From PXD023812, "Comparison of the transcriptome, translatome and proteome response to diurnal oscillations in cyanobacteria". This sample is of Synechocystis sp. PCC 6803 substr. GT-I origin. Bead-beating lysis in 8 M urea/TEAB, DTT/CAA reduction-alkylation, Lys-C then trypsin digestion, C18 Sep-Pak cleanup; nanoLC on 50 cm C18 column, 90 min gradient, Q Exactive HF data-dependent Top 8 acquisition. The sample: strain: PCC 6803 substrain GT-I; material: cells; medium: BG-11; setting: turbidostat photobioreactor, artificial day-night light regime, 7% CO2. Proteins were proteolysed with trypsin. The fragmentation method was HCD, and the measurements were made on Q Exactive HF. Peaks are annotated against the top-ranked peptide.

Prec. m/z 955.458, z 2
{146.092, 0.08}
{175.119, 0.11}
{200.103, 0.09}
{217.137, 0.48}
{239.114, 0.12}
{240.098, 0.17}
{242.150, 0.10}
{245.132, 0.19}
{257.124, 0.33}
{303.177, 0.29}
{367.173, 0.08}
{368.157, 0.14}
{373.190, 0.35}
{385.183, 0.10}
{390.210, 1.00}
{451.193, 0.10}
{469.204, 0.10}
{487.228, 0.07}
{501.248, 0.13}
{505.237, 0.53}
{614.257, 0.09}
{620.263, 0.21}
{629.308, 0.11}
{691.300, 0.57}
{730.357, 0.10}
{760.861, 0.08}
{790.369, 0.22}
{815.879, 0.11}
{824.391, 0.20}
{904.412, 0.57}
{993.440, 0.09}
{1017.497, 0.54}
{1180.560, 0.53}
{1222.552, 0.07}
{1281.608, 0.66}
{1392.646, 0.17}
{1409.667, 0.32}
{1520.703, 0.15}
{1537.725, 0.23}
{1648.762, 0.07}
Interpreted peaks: y1 +R (175.119); y3 +GA (303.177); y4 +S (390.210); y5 +N[Deamidated] (505.237); y6 +D (620.263); y7 +A (691.300); y8 +V (790.369); y9 +N (904.412); y10 +L (1017.497); y11 +Y (1180.560); y12 +T (1281.608); y13 +Q (1409.667); y14 +Q (1537.725); b2 +MI (245.132); b3 +Q (373.190); b4 +Q (501.248); b5 +Q (629.308); b6 +T (730.357); b13 (1520.703); y5-H2O (487.228); y13-NH3 (1392.646); y15-NH3 (1648.762); y15-H2O^2+ (824.391); a2 (217.137); int IQ (242.150); int QQ (257.124); int QQQ (385.183)
Candidate peptides:
  MIQQQTYLNVADN[Deamidated]SGAR	almost certain, 98%
Matched intensity: 86%; Backbone bonds with an ion: 14 of 16; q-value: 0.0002; Protein: Large ribosomal subunit protein uL14 (rplN, P73310); Protein positions: 1-17; Organism: Synechocystis sp.; Measured neutral mass: 1908.901 Da; Residues the ladder does not order: M1-I2, G15-A16